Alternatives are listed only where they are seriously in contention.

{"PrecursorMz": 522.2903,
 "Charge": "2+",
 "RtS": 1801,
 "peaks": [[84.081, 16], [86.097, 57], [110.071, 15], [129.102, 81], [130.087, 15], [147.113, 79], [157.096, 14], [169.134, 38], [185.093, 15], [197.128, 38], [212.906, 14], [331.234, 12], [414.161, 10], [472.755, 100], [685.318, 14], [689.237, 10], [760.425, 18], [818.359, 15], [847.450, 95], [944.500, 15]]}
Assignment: VPSNDTVAIK 98%
Mods: none; Explained intensity: 90%; Bond coverage: 5 of 9; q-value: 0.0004; Measured neutral mass: 1042.566 Da
Interpreted peaks:
- immonium K-17, 84.08
- immonium L/I, 86.10
- y1-18, 129.10
- y1-17, 130.09
- y1, 147.11
- PS-28 internal, 157.10
- a2, 169.13
- PS internal, 185.09
- b2, 197.13
- y3, 331.23
- PSND internal, 414.16
- y9^2, 472.76
- y7, 760.43
- y8, 847.45
- y9, 944.50

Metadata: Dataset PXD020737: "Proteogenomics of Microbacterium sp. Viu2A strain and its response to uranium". Sample from Microbacterium sp. Conditions of this sample: strain: Viu2A. Digestion enzyme: trypsin. The measurements were made on Q Exactive HF.